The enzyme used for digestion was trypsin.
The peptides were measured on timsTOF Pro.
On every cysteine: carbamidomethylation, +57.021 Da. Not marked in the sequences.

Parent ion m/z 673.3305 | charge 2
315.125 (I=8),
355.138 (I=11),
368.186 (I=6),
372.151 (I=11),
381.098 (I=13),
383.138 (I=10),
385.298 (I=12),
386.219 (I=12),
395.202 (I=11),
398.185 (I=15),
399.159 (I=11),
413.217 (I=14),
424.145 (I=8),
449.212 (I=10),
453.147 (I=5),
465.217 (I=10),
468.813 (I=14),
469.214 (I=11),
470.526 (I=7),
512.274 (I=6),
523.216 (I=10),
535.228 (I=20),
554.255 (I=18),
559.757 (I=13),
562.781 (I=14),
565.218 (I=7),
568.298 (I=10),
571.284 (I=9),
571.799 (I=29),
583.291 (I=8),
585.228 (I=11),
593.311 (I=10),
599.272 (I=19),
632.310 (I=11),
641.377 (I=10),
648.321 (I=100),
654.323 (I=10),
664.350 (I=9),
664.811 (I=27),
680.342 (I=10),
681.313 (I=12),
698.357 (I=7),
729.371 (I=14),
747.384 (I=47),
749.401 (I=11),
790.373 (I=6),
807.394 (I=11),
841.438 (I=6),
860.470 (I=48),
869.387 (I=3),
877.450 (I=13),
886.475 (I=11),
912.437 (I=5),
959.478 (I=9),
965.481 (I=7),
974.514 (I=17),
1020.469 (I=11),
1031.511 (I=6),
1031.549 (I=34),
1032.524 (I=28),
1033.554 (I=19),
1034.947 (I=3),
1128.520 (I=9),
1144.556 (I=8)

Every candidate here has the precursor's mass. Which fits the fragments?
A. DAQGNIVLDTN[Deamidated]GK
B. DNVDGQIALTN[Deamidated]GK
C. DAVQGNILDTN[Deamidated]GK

Best fit: A
A count of matched b and y ions gives 10 for A, 0 for B and 3 for C.

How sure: 90%
Assignments: y6 648.321, y8 860.470, y7 747.384, y10 1031.549, y11-NH3^2 571.799, prec-NH3^2 664.811, y5 535.228, b6 599.272, y9 974.514, internal QGNI 413.217, y7-H2O 729.371, b7-NH3 681.313, b4 372.151, b7-H2O 680.342, a6 571.284, b3 315.125, b7 698.357